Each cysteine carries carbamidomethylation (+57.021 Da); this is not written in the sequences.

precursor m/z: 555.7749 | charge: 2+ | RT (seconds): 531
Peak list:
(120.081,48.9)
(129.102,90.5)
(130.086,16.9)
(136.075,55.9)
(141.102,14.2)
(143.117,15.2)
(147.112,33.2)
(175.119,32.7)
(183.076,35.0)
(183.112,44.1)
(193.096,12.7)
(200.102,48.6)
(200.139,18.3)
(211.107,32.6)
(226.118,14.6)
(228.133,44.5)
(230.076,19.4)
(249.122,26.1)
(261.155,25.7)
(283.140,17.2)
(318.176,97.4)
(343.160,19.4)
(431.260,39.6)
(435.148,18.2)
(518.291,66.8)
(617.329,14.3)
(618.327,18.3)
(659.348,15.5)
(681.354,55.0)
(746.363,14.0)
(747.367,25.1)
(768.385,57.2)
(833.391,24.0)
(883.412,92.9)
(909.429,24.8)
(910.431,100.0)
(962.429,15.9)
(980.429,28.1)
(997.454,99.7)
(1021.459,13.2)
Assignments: 147.112 is y1 +K | 261.155 is y2 +N | 318.176 is y3 +G | 431.260 is y4 +I | 518.291 is y5 +S | 681.354 is y6 +Y | 768.385 is y7 +S | 883.412 is y8 +D | 997.454 is y9 +N | 228.133 is b2 +IN | 343.160 is b3 +D | 129.102 is y1-H2O | 130.086 is y1-NH3 | 980.429 is y9-NH3 | 211.107 is b2-NH3 | 200.139 is a2 | 230.076 is internal ND | 136.075 is immonium Y
Leading candidate: INDSYSIGNK
Confidence: 0.99
Modifications: none | Molecular formula: C47H75N13O18 | Calculated mass: 1109.5353 Da | Explained intensity: 60% | Measured neutral mass: 1109.535 Da | Order not fixed by the main ion series: none

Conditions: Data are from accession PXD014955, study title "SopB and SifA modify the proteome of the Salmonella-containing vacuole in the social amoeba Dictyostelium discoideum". The study's record names Dictyostelium discoideum and Salmonella enterica subsp. enterica serovar Typhimurium str. 14028S. Recorded for this sample: fraction: gel slice 4. For digestion, trypsin was used. Instrument: Q Exactive, HCD.